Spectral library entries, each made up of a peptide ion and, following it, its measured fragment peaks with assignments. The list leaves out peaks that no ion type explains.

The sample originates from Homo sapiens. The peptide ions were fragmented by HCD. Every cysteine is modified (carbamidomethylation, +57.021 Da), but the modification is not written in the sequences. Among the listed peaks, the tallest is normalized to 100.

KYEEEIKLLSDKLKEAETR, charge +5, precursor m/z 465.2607
102.0558 , 20 = immonium E
136.0761 , 46 = immonium Y
175.1194 , 5 = y1
276.1675 , 27 = y2
325.5276 , 12 = y8^3
367.1963 , 10 = y6^2
405.2120 , 9 = y3
423.7391 , 14 = y7^2
461.6551 , 11 = prec-18^5
461.8535 , 93 = prec-17^5
462.0538 , 100 = prec-17^5 M+1
462.2548 , 99 = prec-17^5 M+2
462.4544 , 26 = prec-17^5 M+3
468.2729 , 4 = y12^3
476.2471 , 12 = y4
487.7859 , 12 = y8^2
508.7728 , 10 = b8-17^2
510.9676 , 19 = y13^3
588.8173 , 21 = y10^2
605.2897 , 13 = y5
634.6887 , 15 = y16^3
645.3546 , 15 = y11^2
677.6995 , 8 = y17^3
679.2940 , 5 = b5
701.8992 , 8 = y12^2
702.3967 , 12 = y12^2 M+1
733.3851 , 5 = y6
Confidence in the match: 99%

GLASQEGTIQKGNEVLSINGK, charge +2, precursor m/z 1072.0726
129.1027 , 11 = y1-18
143.1181 , 12 = a2
147.1128 , 6 = y1
171.1131 , 15 = b2
204.1343 , 28 = y2
216.0976 , 9 = internal SQ
242.1488 , 19 = b3
301.1528 , 21 = y3-17
318.1773 , 96 = y3
329.1822 , 10 = b4
431.2592 , 26 = y4
501.2692 , 11 = y5-17
518.2933 , 91 = y5
568.2652 , 10 = b6-18
586.2822 , 13 = b6
631.3763 , 44 = y6
707.3434 , 5 = b14^2
726.3440 , 11 = b8-18
730.4476 , 17 = y7
744.3481 , 12 = b8
779.4373 , 5 = y15^2
779.9394 , 6 = y15^2 M+1
839.4254 , 27 = b9-18
847.9353 , 12 = b17-18^2
857.4375 , 17 = b9
859.4713 , 5 = y8
951.5038 , 24 = y18^2
973.5400 , 11 = y9
985.4970 , 14 = b10
987.0181 , 18 = y19^2
1030.5527 , 46 = y10
1063.0693 , 42 = prec-18^2
1063.5615 , 100 = prec-17^2
1113.5797 , 10 = b11
1141.6096 , 5 = y11-17
1158.6381 , 28 = y11
1170.6086 , 5 = b12
1269.6818 , 16 = y12-17
1270.6825 , 17 = y12-17 M+1
1286.7058 , 32 = y12
1399.7758 , 14 = y13
1413.6849 , 10 = b14
1414.6801 , 11 = b14 M+1
1500.8234 , 10 = y14
1512.7462 , 18 = b15
1540.8405 , 10 = y15-17
1557.8690 , 23 = y15
1625.8583 , 31 = b16
1686.8845 , 13 = y16
1712.8798 , 11 = b17
1825.9504 , 5 = b18
Confidence in the match: 99%

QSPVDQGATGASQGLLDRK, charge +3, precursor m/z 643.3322
101.0714 , 32 = a1
129.0661 , 9 = internal GA
129.1024 , 46 = y1-18
130.0864 , 9 = y1-17
147.1129 , 33 = y1
169.1337 , 68 = internal PV-28
185.0921 , 9 = internal SP
188.1034 , 37 = a2
197.1288 , 24 = internal PV
198.0878 , 40 = b2-18
199.0715 , 26 = b2-17
216.0978 , 44 = b2
296.1241 , 23 = b3-17
303.2144 , 44 = y2
312.1555 , 44 = internal PVD
351.2180 , 16 = y6^2
394.2082 , 17 = b4-18
418.2399 , 24 = y3
458.7637 , 17 = y8^2
531.3268 , 31 = y4
571.6356 , 46 = y17^3
571.9702 , 55 = y17^3 M+1
573.3184 , 9 = y11^2
692.8633 , 40 = y14-17^2
701.3736 , 25 = y14^2
701.4308 , 60 = y6
758.8893 , 59 = y15^2
808.4254 , 36 = y16^2
812.4664 , 9 = y7-17
829.4881 , 22 = y7
847.9449 , 9 = y17-18^2
856.9497 , 100 = y17^2
916.5247 , 44 = y8
1044.5790 , 27 = y10
1145.6266 , 23 = y11
Confidence in the match: 99%